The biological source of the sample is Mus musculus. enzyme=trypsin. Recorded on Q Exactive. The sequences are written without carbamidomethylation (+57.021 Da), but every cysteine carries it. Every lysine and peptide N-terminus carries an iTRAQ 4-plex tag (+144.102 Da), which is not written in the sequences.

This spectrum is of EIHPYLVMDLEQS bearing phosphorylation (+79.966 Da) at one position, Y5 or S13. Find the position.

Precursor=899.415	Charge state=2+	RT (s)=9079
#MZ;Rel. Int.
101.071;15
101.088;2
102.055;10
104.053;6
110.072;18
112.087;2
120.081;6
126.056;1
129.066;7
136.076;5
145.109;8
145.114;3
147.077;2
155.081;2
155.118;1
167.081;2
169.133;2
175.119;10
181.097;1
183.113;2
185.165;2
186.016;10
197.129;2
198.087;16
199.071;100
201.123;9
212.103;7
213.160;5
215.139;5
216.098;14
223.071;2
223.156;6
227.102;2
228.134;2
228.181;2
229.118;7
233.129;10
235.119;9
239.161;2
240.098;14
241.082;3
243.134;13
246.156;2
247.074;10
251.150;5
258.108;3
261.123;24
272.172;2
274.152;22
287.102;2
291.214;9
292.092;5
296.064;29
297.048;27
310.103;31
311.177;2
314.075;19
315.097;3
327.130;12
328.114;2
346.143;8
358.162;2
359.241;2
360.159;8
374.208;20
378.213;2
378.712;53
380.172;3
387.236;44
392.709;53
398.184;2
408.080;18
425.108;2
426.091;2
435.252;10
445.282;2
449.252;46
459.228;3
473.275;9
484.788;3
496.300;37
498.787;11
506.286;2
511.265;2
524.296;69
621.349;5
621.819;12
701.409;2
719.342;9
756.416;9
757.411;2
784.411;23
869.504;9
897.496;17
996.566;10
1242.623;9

EIHPYLVMDLEQS[Phospho], with S13 as the site. There is a fit between y2 at 314.075, b6++ at 449.252 and b5 at 784.411 and S13, and none between y2 at 314.075, b6++ at 449.252 and b5 at 784.411 and Y5.

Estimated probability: 99%
Fragment annotation: 101.071 -> imm. Q | 102.055 -> imm. E | 104.053 -> imm. M | 110.072 -> imm. H | 136.076 -> imm. Y | 145.109 -> cleaved tag | 185.165 -> int LV-CO | 186.016 -> y1 | 201.123 -> int DL-CO | 213.160 -> int LV | 215.139 -> int LE-CO | 216.098 -> y2-H3PO4 | 223.156 -> int IH-CO | 229.118 -> int DL | 233.129 -> int PY-CO | 235.119 -> int HP | 240.098 -> int EQ-H2O | 243.134 -> int LE | 246.156 -> a1 | 247.074 -> int MD | 251.150 -> int IH | 258.108 -> int EQ | 261.123 -> int PY | 274.152 -> b1 | 296.064 -> y2-H2O | 297.048 -> y2-NH3 | 314.075 -> y2 | 346.143 -> int VMD | 358.162 -> int DLE | 359.241 -> a2 | 360.159 -> int MDL | 374.208 -> int PYL | 387.236 -> b2 | 398.184 -> int HPY | 425.108 -> y3-H2O | 426.091 -> y3-NH3 | 449.252 -> b6++ | 459.228 -> int LVMD | 473.275 -> int PYLV | 496.300 -> a3 | 498.787 -> b7++ | 506.286 -> b3-H2O | 511.265 -> int IHPY | 524.296 -> b3 | 621.349 -> b4 | 621.819 -> b9++ | 719.342 -> int PYLVMD | 756.416 -> a5 | 784.411 -> b5 | 869.504 -> a6 | 897.496 -> b6 | 996.566 -> b7 | 1242.623 -> b9